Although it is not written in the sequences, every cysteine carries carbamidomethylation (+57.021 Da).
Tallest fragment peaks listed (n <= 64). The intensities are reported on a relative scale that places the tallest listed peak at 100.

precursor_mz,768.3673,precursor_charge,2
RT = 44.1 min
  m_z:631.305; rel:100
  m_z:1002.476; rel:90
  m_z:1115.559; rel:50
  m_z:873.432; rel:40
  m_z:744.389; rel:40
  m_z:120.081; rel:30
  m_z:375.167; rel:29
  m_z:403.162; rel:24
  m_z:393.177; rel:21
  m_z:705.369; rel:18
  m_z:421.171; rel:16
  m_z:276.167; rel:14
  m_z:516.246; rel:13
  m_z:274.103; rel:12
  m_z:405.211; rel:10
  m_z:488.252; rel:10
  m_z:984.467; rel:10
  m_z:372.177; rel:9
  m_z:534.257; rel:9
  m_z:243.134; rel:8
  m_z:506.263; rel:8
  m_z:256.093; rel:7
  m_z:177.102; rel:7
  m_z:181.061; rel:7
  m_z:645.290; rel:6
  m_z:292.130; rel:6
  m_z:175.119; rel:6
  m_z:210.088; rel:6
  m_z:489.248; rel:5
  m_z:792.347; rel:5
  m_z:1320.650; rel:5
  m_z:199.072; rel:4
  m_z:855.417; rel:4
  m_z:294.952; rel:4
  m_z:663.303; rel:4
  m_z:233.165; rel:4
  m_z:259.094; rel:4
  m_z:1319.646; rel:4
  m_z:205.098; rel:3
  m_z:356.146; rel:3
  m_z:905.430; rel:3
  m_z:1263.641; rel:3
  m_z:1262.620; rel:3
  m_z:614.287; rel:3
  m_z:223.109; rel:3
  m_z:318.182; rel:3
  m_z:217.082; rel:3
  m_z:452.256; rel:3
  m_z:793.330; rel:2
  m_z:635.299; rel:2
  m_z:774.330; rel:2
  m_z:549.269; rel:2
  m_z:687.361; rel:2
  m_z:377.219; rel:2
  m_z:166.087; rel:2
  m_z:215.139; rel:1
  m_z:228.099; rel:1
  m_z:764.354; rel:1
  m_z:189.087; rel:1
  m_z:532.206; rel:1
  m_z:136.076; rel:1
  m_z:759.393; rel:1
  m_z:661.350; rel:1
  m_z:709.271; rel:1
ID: ESGFIEELPEETR (very strong, 99%)
Calculated monoisotopic mass: 1534.7151 Da
Error: +3.2 ppm
Protein match: E3 ubiquitin-protein ligase RNF126 (RNF126, Q9BV68)
Residues: 33-45
Taxon: Homo sapiens
Residues whose order the peaks leave open: E1-S2
Labelled peaks: 631.305 [y5], 1002.476 [b9], 1115.559 [y9], 873.432 [y7], 744.389 [y6], 120.081 [imm. F], 403.162 [b4-H2O], 393.177 [a4], 421.171 [b4], 276.167 [y2], 516.246 [b5-H2O], 274.103 [b3], 405.211 [y3], 984.467 [b9-H2O], 372.177 [IEE internal], 534.257 [b5], 243.134 [IE internal], 506.263 [a5], 256.093 [b3-H2O], 177.102 [GF-CO internal], 645.290 [b6-H2O], 292.130 [SGF internal], 175.119 [y1], 792.347 [b7], 1320.650 [y11 iso1], 199.072 [b2-H2O], 855.417 [y7-H2O], 663.303 [b6], 259.094 [EE internal], 1319.646 [y11], 205.098 [GF internal], 356.146 [PEE internal], 905.430 [b8], 1262.620 [y10], 318.182 [GFI internal], 217.082 [b2], 774.330 [b7-H2O], 215.139 [IE-CO internal], 189.087 [a2]

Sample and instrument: Organism: Homo sapiens. The data were collected using HCD fragmentation.